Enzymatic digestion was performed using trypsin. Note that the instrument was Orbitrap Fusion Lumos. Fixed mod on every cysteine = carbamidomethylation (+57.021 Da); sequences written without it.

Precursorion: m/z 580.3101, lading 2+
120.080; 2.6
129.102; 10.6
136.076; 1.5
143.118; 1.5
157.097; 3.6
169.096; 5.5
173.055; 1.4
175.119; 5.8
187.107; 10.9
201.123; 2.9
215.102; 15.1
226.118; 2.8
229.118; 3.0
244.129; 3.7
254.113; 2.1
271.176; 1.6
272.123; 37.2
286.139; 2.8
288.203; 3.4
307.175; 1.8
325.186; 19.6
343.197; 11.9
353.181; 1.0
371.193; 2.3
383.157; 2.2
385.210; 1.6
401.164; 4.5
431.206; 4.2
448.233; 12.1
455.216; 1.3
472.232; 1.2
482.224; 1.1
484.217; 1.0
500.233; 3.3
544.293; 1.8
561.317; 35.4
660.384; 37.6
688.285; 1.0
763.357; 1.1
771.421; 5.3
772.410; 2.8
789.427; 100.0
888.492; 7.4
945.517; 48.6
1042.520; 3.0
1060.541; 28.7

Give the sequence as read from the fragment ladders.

At charge 2+, a precursor m/z of 580.3101 gives a neutral mass of 1158.606 Da.

The y-ion series, read from the C-terminus, with a start of 19.018 (water plus a proton):
y1 175.119: +156.101 = R
y2 288.203: +113.084 = L/I
y3 448.233: +160.030 = C(+57.02)
y4 561.317: +113.084 = L/I
y5 660.384: +99.067 = V
y6 789.427: +129.043 = E
y7 888.492: +99.065 = V
y8 945.517: +57.025 = G
y9 1060.541: +115.024 = D
Last y -> MH+ (whole peptide): 99.07 = V

From the N-terminus, the b series, with one proton (1.007) as its origin:
b2 215.102: +214.095 = maybe D + V; order not shown
b3 272.123: +57.021 = G
b4 371.193: +99.070 = V
b5 500.233: +129.040 = E

The peptide comes out as VDGVEVLCLR, calculated mass 1158.607 Da. The ladders do not distinguish L from I.

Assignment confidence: 0.99
Explained peaks: int. GV-CO 129.102; int. GV 157.097; int. DG 173.055; y1 175.119; a2 187.107; int. VE-CO 201.123; b2 215.102; int. VE 229.118; a3 244.129; b3-H2O 254.113; y2-NH3 271.176; b3 272.123; int. GVE 286.139; y2 288.203; a4 343.197; b4-H2O 353.181; b4 371.193; int. GVEV 385.210; int. DGVE 401.164; y3-NH3 431.206; y3 448.233; b5-H2O 482.224; b5 500.233; y4-NH3 544.293; y4 561.317; y5 660.384; y6-H2O 771.421; y6 789.427; y7 888.492; y8 945.517; y9 1060.541